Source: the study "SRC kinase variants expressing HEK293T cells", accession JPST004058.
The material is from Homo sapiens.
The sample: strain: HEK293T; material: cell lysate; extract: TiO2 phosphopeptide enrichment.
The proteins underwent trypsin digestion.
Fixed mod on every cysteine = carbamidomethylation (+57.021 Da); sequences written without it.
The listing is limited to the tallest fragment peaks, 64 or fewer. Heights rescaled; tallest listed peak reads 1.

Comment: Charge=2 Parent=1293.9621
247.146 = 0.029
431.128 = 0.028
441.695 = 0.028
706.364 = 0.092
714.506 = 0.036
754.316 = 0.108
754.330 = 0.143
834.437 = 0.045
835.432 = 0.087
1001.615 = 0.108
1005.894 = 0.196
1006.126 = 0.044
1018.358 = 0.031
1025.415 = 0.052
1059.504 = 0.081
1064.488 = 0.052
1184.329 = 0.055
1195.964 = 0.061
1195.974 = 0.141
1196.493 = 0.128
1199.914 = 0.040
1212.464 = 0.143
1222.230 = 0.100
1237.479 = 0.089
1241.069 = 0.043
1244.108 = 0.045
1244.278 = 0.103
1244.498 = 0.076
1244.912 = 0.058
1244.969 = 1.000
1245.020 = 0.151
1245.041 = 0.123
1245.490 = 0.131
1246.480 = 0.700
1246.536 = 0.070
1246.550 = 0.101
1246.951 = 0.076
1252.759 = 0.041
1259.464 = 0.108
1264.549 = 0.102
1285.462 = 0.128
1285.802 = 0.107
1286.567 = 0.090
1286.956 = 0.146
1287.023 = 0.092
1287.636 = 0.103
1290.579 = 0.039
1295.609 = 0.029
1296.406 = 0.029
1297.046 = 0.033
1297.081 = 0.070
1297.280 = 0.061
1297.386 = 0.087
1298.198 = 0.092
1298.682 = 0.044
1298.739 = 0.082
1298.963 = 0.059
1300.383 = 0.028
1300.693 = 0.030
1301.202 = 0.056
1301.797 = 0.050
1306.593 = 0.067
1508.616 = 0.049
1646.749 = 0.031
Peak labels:
m/z 706.364: y7
m/z 834.437: y8 +Q
m/z 1064.488: y10 +DD
m/z 1264.549: y12 +AE
m/z 1508.616: y14 +DE
m/z 1005.894: y18^2+
m/z 1246.550: y12-18
m/z 1296.406: b11-98
m/z 1244.969: parent-98^2+
m/z 1285.462: parent-17^2+
Match: LS(+79.97)S(+79.97)EDEEEDEAEDDQSEASGKK, fairly high
Intensity explained: 28%
Bonds covered: 6 of 21
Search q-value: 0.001
Source protein: Neuroguidin (NGDN, Q8NEJ9)
Position in protein: 141-162
Precursor neutral mass: 2585.910 Da